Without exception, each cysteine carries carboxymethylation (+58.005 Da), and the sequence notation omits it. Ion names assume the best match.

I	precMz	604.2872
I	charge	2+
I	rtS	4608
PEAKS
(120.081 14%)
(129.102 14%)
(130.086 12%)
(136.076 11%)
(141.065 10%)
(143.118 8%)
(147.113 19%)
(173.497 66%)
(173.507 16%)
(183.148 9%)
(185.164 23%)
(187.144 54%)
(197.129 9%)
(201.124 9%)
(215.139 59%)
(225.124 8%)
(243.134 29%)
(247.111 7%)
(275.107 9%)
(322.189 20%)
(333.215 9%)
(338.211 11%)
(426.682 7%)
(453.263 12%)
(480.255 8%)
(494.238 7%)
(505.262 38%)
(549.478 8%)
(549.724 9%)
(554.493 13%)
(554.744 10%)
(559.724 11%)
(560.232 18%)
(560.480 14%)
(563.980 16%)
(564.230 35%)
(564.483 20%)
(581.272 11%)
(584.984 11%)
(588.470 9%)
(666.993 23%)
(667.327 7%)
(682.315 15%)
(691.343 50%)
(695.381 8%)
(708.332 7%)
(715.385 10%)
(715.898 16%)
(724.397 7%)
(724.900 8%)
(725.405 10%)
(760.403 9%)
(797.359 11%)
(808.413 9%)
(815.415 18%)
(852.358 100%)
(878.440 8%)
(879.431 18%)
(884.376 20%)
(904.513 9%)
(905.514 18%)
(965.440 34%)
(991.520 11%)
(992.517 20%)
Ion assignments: 129.102 [y1-H2O] | 130.086 [y1-NH3] | 147.113 [y1] | 215.139 [a2] | 225.124 [b2-H2O] | 243.134 [b2] | 333.215 [y3] | 338.211 [b3-H2O] | 426.682 [y7++] | 505.262 [y5] | 691.343 [y6] | 852.358 [y7] | 965.440 [y8]
Ranking:
  ELICWGDSVK (almost certain)
Calculated monoisotopic mass: 1206.5591 Da | Error: +0.6 ppm | Bonds covered: 6 of 9 | Stretches of unproven order: E1-L2, G6-D7, S8-V9
Likely co-fragmented peptide: TDLEKDIISDTSGDFR, 3+, precursor 604.63. Ions: 322.189 [y2] | 494.238 [y4] | 581.272 [y5] | 682.315 [y6] | 815.415 [b7] | 884.376 [y8]

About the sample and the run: Origin (species): Sus scrofa. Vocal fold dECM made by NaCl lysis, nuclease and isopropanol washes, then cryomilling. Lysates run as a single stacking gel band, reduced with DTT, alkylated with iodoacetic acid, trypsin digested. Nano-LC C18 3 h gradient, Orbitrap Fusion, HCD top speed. Experimental condition: material: vocal fold; treatment: native (not decellularized). The peptides come from proteins digested with trypsin. MS used: Orbitrap Fusion.